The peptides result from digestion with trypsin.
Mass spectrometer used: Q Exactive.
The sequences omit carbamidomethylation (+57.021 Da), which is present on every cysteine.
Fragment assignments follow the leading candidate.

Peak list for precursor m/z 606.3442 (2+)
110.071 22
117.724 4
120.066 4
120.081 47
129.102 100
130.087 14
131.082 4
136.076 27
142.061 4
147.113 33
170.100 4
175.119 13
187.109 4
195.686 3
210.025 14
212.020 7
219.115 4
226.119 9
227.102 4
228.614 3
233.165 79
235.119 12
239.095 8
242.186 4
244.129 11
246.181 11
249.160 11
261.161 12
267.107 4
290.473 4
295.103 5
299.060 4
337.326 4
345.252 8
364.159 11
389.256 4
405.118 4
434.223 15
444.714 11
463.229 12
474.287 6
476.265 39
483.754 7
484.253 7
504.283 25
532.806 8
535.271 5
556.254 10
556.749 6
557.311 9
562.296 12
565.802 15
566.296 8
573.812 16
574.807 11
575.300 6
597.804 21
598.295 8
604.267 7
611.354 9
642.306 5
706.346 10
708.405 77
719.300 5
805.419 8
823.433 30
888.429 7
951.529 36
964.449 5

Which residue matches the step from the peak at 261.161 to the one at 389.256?
The interval measures 128.095 and matches lysine (K), residue mass 128.095.

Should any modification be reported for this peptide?
None to report.

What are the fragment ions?
147.113 = y1+ +K, 246.181 = y2+ +V, 345.252 = y3+ +V, 474.287 = y4+ +E, 611.354 = y5+ +H, 708.405 = y6+ +P, 823.433 = y7+ +D, 951.529 = y8+ +K, 476.265 = y8++, 532.806 = y9++ +I, 261.161 = b2+ +FI, 389.256 = b3+ +K, 504.283 = b4+ +D, 434.223 = b7++ +PHE, 483.754 = b8++ +V, 129.102 = y1-H2O+, 130.087 = y1-NH3+, 805.419 = y7-H2O+, 233.165 = a2+, 235.119 = internal PH, 242.186 = internal IK, 244.129 = internal KD, 267.107 = internal HE, 463.229 = internal PHEV, 562.296 = internal PHEVV, 110.071 = Imm-H, 120.081 = Imm-F, 484.253 = b8++ isotope

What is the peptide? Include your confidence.
1. FIKDPHEVVK (confidence 99%)

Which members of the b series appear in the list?
b2, b3, b4, b7 and b8.